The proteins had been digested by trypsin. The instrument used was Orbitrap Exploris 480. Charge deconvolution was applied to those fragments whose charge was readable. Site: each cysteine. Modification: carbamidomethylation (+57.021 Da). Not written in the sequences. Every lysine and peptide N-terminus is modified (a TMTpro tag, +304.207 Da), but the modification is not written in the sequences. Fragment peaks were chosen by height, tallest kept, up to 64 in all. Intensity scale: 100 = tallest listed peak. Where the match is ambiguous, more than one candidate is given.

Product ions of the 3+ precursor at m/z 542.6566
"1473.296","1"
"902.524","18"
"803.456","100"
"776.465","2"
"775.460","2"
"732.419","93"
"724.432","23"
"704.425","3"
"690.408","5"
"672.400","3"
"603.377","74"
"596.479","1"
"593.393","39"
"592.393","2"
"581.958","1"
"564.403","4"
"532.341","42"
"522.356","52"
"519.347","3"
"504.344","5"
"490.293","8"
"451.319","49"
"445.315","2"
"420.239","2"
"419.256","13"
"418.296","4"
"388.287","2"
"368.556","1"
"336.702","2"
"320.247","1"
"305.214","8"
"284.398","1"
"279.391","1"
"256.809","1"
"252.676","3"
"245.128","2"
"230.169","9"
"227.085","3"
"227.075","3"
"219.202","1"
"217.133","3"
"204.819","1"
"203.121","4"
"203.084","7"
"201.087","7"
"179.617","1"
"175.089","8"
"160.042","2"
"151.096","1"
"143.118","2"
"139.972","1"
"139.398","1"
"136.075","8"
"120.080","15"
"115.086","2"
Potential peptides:
1) NIAEAVMAAK, 0.99
Error: +0.7 ppm
Explained intensity: 83%
Cleavages seen: 9 of 9
Order taken from the database: none
Marked peaks: {"y1 +K": 451.32, "y2 +A": 522.36, "y3 +A": 593.39, "y4 +M": 724.43, "b1 +N": 419.26, "b2 +I": 532.34, "b3 +A": 603.38, "b4 +E": 732.42, "b5 +A": 803.46, "b6 +V": 902.52, "a2": 504.34, "a4": 704.43, "a5": 775.46, "internal MA-CO": 175.09, "internal AE": 201.09, "internal MA": 203.08, "tag ion": 305.21}